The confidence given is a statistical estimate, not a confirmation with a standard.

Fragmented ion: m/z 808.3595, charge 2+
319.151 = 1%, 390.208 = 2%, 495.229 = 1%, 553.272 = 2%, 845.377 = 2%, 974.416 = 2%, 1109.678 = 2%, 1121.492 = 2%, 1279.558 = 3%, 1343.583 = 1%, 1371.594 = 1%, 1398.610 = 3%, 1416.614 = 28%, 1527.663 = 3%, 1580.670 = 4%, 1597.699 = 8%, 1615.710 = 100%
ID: AQHGTFEYEYSQR
Estimated probability: 0.99
Mods: none
Monoisotopic mass: 1614.7063 Da
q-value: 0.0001
From protein: Splicing factor, proline- and glutamine-rich (Sfpq, Q8VIJ6)
Residues: 473-485
Neutral mass: 1614.704 Da
Stretches of unproven order: A1-Q2, G4-T5, Y8-E9, S11-R13
Fragment assignments: 390.208 y3 | 553.272 y4 | 845.377 y6 | 974.416 y7 | 1121.492 y8 | 1279.558 y10 | 1416.614 y11 | 495.229 b5 | 1398.610 y11-H2O | 319.151 b3-H2O | 1615.710 prec

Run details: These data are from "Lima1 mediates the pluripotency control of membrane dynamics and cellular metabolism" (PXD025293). Sample organism: Mus musculus. The sample: treatment: proximity-dependent biotinylation of Lima1 interactors; extract: anti-biotin antibody enrichment of biotinylated peptides. The proteins underwent trypsin digestion. Recorded on timsTOF Pro. Processing: isotope clusters collapsed and converted to charge 1; other peaks left as measured.